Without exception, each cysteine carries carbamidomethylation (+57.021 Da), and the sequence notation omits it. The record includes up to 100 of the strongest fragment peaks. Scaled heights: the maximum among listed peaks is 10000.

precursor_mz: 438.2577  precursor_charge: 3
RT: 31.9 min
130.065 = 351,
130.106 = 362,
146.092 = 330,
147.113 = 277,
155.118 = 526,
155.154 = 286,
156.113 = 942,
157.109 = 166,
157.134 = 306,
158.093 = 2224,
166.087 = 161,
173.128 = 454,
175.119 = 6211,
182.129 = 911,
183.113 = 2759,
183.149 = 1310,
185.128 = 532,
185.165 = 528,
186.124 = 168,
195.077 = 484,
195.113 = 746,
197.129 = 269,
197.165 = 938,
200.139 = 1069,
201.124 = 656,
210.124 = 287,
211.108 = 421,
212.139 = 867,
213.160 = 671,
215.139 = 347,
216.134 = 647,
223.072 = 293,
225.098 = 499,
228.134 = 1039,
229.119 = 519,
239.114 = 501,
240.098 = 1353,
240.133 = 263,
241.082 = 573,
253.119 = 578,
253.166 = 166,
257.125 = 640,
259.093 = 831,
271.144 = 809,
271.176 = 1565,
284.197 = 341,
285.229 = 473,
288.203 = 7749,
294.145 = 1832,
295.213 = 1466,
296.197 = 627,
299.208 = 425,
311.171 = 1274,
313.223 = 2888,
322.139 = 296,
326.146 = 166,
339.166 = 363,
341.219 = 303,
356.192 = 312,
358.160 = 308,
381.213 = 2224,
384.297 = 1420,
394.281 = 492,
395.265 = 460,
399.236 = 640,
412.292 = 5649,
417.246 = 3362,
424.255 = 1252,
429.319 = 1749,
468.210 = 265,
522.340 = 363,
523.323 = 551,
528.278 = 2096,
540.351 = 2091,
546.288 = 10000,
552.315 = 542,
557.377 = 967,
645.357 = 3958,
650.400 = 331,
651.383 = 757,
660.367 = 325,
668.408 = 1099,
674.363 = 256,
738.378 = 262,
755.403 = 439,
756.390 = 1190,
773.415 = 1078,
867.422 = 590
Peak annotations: 175.119 y1, 288.203 y2, 417.246 y3, 546.288 y4, 645.357 y5, 773.415 y6, 200.139 b2, 313.223 b3, 412.292 b4, 540.351 b5, 668.408 b6, 157.109 y1-18, 158.093 y1-17, 271.176 y2-17, 399.236 y3-18, 528.278 y4-18, 755.403 y6-18, 756.390 y6-17, 182.129 b2-18, 183.113 b2-17, 295.213 b3-18, 296.197 b3-17, 394.281 b4-18, 395.265 b4-17, 522.340 b5-18, 523.323 b5-17, 650.400 b6-18, 651.383 b6-17, 285.229 a3, 384.297 a4, 157.134 int AL-28, 185.128 int AL, 185.165 int LV-28, 201.124 int VE-28, 211.108 int VE-18, 213.160 int LV, 228.134 int VQ, 229.119 int VE, 241.082 int EE-18, 257.125 int QQ, 259.093 int EE, 284.197 int ALV, 341.219 int LVQ, 356.192 int VQQ, 358.160 int VEE
Peptide matches:
  KALVQQVEELR, probability 99%
Formula: C57H101N17O18
Calculated mass: 1311.7510 Da
Error: +0.2 ppm
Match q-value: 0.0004
Protein's organism: Equus caballus
Measured neutral mass: 1311.751 Da
Specificity: one end was not made by the enzyme
Order not shown by the fragments: K1-A2

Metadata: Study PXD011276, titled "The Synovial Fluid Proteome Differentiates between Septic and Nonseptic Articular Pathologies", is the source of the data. This one is from Equus caballus. Conditions of this sample: material: synovial fluid; health: osteoarthritis; extract: ProteoMiner low-abundance protein enrichment, on-bead tryptic digest. The digesting enzyme was trypsin. For these measurements the instrument was Q Exactive.